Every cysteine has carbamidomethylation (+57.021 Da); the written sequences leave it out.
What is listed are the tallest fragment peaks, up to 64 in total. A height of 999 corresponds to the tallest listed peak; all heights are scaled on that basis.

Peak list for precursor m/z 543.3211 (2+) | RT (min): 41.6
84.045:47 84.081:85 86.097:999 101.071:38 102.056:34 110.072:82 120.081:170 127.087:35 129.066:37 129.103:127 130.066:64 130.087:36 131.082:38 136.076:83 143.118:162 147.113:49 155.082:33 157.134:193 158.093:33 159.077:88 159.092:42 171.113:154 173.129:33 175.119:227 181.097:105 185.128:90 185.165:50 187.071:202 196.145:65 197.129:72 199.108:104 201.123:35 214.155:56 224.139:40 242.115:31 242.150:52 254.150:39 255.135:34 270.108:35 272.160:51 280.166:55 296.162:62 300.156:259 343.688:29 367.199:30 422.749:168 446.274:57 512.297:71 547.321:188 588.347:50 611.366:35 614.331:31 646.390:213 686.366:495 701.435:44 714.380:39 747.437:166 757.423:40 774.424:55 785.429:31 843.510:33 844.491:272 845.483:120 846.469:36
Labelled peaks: 86.097 Imm-L/I, 101.071 a2+, 129.066 b2+, 158.093 y1-NH3+, 175.119 y1+, 214.155 a3+, 224.139 b3-H2O+, 242.150 b3+, 254.150 internal-VTA-H2O, 272.160 internal-VTA, 422.749 y8++, 446.274 y4+, 547.321 y5+, 646.390 y6+, 747.437 y7+, 844.491 y8+
Interpretation: AGLPTVTASLR, 0.99
Mods: none | Molecular formula: C47H84N14O15 | Calculated mass: 1084.6241 Da | Error: +3.3 ppm | Share of listed intensity explained: 40% | Bond coverage: 7 of 10 | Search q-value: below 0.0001 | Protein: Dipeptidase (OGH68_04195, A0ABY6I1J4) | Residues: 189-199 | Organism: Streptomyces peucetius | Precursor neutral mass: 1084.628 Da | Order not shown by the fragments: A1-G2, A8-L10

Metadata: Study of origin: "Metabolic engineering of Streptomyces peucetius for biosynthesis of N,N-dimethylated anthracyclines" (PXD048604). The sample was prepared from Streptomyces peucetius subsp. caesius. Digested with trypsin. Spectra were acquired by HCD fragmentation; the instrument was Q Exactive HF.